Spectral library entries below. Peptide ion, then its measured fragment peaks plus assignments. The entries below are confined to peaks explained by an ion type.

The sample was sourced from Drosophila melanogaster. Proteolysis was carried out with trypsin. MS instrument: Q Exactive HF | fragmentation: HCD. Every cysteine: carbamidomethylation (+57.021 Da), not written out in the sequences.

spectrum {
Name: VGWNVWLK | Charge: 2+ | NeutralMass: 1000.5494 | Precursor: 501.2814
(72.081,100) "imm. V"
(84.081,27) "imm. K-NH3"
(86.097,67) "imm. L/I"
(129.102,31) "a2"
(130.087,19) "y1-NH3"
(147.113,35) "y1"
(157.097,9) "b2"
(159.091,44) "imm. W"
(260.197,34) "y2"
(358.149,4) "int GWN"
(446.272,13) "y3"
(457.220,8) "b4"
(545.342,5) "y4"
(642.358,4) "y5-NH3"
(659.384,20) "y5"
(845.472,4) "y6"
(902.487,23) "y7"
}
Estimated probability: 99%

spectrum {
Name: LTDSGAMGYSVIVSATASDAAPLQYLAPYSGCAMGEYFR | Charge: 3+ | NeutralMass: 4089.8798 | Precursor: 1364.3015
(292.128,3) "int QY"
(339.203,25) "int PLQ"
(405.213,2) "int LQY"
(410.240,2) "int APLQ"
(485.253,10) "y3"
(502.264,8) "int PLQY"
(614.288,1) "y4"
(615.348,6) "int PLQYL"
(671.317,11) "y5"
(676.293,2) "b7"
(686.385,9) "int PLQYLA"
(719.294,8) "y12 2+"
(754.811,2) "y13 2+"
(802.351,6) "y6"
(873.392,6) "y7"
(878.373,2) "b9-H2O"
(896.382,2) "b9"
(965.413,2) "b10-H2O"
(1033.427,2) "y8"
(1064.467,6) "b11-H2O"
(1082.480,5) "b11"
(1090.441,10) "y9"
(1177.488,14) "y10"
(1195.559,3) "b12"
(1276.614,3) "b13-H2O"
(1294.628,2) "b13"
(1340.531,7) "y11"
(1420.593,2) "y12-NH3"
(1437.595,100) "y12"
(1508.634,33) "y13"
(1621.719,11) "y14"
(1784.761,8) "y15"
(2122.983,12) "y18"
}
Estimated probability: 99%

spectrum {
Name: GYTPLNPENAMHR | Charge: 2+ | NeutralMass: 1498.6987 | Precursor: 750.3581
(104.053,4) "imm. M"
(136.076,9) "imm. Y"
(175.119,14) "y1"
(181.098,4) "int TP-H2O"
(183.149,22) "int PL-CO"
(193.097,25) "a2"
(199.107,3) "int TP"
(211.144,18) "int PL"
(221.092,16) "b2"
(228.134,2) "int LN"
(304.130,2) "b3-H2O"
(312.179,6) "y2"
(322.140,8) "b3"
(325.187,30) "int PLN"
(341.149,2) "int NPE"
(401.182,1) "b4-H2O"
(426.235,2) "int TPLN"
(427.697,8) "y7 2+"
(443.220,4) "y3"
(476.210,4) "y8-NH3 2+"
(484.722,9) "y8 2+"
(514.257,5) "y4"
(532.274,1) "b5"
(589.790,20) "y10 2+"
(611.279,3) "y5-NH3"
(628.301,13) "y5"
(631.307,2) "y11-H2O 2+"
(640.314,5) "y11 2+"
(757.341,6) "y6"
(837.366,4) "y7-NH3"
(854.394,100) "y7"
(950.425,1) "y8-H2O"
(951.420,6) "y8-NH3"
(968.438,39) "y8"
(1081.525,13) "y9"
(1178.575,46) "y10"
(1279.626,2) "y11"
}
Estimated probability: 99%